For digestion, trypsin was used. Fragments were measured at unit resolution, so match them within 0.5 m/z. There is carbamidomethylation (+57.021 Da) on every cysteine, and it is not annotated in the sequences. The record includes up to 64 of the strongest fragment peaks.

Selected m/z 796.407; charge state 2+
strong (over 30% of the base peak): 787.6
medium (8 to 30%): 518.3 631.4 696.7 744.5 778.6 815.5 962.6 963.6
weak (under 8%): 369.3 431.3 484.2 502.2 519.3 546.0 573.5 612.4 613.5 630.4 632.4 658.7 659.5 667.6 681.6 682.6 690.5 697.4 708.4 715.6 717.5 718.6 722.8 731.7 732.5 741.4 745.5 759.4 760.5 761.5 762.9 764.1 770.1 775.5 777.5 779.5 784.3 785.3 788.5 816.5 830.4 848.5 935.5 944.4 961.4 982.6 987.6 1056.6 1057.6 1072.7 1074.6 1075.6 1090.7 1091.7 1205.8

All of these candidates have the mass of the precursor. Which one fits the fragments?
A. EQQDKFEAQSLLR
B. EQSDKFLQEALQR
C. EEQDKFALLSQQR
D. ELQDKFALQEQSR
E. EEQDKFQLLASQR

Answer: C

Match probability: 0.99
Explained peaks: 369.3 (b3-H2O), 431.3 (y3), 484.2 (b4-H2O), 502.2 (b4), 518.3 (y4), 519.3 (y4 isotope), 612.4 (b5-H2O), 630.4 (b5), 631.4 (y5), 632.4 (y5 isotope), 744.5 (y6), 745.5 (y6 isotope), 759.4 (b6-H2O), 777.5 (b6), 787.6 (prec-H2O^2+), 815.5 (y7), 816.5 (y7 isotope), 830.4 (b7-H2O), 848.5 (b7), 944.4 (b8-NH3), 962.6 (y8), 963.6 (y8 isotope), 1056.6 (b9-H2O), 1072.7 (y9-H2O), 1074.6 (b9), 1075.6 (b9 isotope), 1090.7 (y9), 1091.7 (y9 isotope)